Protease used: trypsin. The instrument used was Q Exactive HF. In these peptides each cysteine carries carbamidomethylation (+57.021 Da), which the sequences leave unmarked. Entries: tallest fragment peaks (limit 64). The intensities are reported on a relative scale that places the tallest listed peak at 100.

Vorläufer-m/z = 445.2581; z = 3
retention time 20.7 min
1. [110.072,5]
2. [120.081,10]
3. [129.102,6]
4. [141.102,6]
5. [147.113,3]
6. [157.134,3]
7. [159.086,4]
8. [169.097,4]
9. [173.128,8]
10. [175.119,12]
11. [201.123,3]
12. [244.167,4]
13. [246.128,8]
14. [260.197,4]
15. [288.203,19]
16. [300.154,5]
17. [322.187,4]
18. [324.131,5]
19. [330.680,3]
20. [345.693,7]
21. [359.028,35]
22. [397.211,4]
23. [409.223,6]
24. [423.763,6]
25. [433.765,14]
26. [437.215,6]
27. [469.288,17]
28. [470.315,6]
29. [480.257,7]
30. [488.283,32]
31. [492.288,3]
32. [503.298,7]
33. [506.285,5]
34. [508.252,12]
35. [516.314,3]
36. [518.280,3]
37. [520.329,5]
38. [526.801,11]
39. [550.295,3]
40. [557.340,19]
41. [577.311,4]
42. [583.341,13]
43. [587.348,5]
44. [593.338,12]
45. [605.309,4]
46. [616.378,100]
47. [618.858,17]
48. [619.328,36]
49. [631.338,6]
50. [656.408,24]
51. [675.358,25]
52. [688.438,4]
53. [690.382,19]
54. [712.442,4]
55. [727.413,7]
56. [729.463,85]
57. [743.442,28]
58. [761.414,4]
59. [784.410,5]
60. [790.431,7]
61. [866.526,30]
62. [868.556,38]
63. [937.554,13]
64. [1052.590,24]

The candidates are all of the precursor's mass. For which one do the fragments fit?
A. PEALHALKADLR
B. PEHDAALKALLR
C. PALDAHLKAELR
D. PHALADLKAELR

C (PALDAHLKAELR).

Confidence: firm
Annotated peaks: immonium H at 110.072, a2 at 141.102, b2 at 169.097, y1 at 175.119, y2 at 288.203, internal-ALD at 300.154, internal-AHL at 322.187, internal-DAH at 324.131, b4 at 397.211, y7^2+ at 433.765, internal-LDAH at 437.215, y8^2+ at 469.288, y4 at 488.283, y9-NH3^2+ at 518.280, y9^2+ at 526.801, a6 at 577.311, y10^2+ at 583.341, b6 at 605.309, y5 at 616.378, y11^2+ at 618.858, y6-NH3 at 712.442, y6 at 729.463, y7 at 866.526, y8 at 937.554, y9 at 1052.590